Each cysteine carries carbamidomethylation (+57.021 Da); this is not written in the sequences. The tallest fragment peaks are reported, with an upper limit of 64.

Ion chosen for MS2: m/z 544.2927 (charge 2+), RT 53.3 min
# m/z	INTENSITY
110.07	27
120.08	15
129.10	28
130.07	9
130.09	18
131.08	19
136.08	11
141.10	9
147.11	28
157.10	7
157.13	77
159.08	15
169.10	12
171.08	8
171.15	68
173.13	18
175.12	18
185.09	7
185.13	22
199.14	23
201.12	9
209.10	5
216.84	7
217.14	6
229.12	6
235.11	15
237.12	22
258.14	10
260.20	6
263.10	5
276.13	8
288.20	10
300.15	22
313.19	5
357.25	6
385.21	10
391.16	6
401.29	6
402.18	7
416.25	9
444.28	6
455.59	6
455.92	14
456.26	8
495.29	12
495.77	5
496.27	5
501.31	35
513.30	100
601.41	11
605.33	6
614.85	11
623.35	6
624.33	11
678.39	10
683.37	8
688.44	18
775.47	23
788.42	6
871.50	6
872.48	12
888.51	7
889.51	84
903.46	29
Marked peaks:
147.11  y1
416.25  y4
513.30  y5
788.42  y7
903.46  y8
185.13  b2
300.15  b3
129.10  y1-18
130.09  y1-17
495.29  y5-18
623.35  y6-18
624.33  y6-17
157.13  a2
391.16  DFQ internal
120.08  imm(F)
Proposed sequence: AIDFQPPATK
Reliability: high
Modified residues: none
Elemental formula: C50H78N12O15
Calculated mass: 1086.5710 Da
Bonds covered: 5 of 9
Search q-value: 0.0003
Protein: Transketolase (A0A0F7SRS6)
Position in protein: 393-402
Taxon: Phaffia rhodozyma
Precursor neutral mass: 1086.571 Da
Further peaks fit a co-eluting peptide: VVNSSSIILR [z=2] - y1 175.12, b2 199.14, y2 288.20, b3 313.19, y3 401.29, y5 601.41, y6 688.44, y7 775.47, y8 889.51

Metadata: organism=Phaffia rhodozyma. Conditions of this sample: strain: CBS 6938; genotype: wild type; material: cells; time: 12 h culture; extract: K-ε-GG ubiquitin remnant peptide enrichment. Proteins were subjected to digestion with trypsin. Instrument: Q Exactive HF-X (fragmentation by HCD).